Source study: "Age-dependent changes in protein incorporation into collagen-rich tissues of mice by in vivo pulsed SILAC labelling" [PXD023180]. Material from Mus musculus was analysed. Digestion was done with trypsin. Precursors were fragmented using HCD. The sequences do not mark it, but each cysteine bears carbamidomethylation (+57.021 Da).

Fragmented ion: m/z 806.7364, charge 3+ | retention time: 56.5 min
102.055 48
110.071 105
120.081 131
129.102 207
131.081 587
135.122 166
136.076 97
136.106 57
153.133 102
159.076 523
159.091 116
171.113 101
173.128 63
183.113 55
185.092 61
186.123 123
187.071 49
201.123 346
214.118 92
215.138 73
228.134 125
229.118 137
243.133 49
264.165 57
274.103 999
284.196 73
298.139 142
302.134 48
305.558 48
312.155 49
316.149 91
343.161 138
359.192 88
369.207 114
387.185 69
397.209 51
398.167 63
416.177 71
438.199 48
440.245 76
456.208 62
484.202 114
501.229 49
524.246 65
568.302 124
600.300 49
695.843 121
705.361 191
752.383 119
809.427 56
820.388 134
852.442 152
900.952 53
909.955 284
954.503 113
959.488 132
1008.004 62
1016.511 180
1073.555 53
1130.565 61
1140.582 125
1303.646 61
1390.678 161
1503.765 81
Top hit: SADLNVDSIISYWK[Label:13C(6)]DHGAASEK[Label:13C(6)] 0.99
Monoisotopic mass: 2417.1902 Da; Mass error: -1.2 ppm; Explained intensity: 86%; Backbone bonds with an ion: 17 of 21; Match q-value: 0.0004; Protein match: Chitinase-like protein 3 (Chil3, O35744); Position in protein: 238-259; Species: Mus musculus; Precursor neutral mass: 2417.187 Da
Identified fragments:
102.055 immonium E
110.071 immonium H
131.081 a2
135.122 y1-H2O
136.076 immonium Y
136.106 y1-NH3
153.133 y1
159.076 b2
159.091 immonium W
173.128 int SI-CO
183.113 int SI-H2O
186.123 int NV-CO
187.071 int AD
201.123 int SI
214.118 int NV
228.134 int LN
229.118 int DL
264.165 y2-H2O
274.103 b3
298.139 int DSI-H2O
302.134 int VDS
316.149 int DSI
343.161 int DLN
359.192 a4
369.207 y3
387.185 b4
416.177 int NVDS
440.245 y4
484.202 b5-NH3
501.229 b5
568.302 y6
600.300 b6
695.843 y12 2+
705.361 y7
752.383 y13 2+
820.388 y8
852.442 y15 2+
900.952 y16-H2O 2+
909.955 y16 2+
954.503 y9
959.488 y17 2+
1008.004 y18-NH3 2+
1016.511 y18 2+
1130.565 y20 2+
1140.582 y10
1303.646 y11
1390.678 y12
1503.765 y13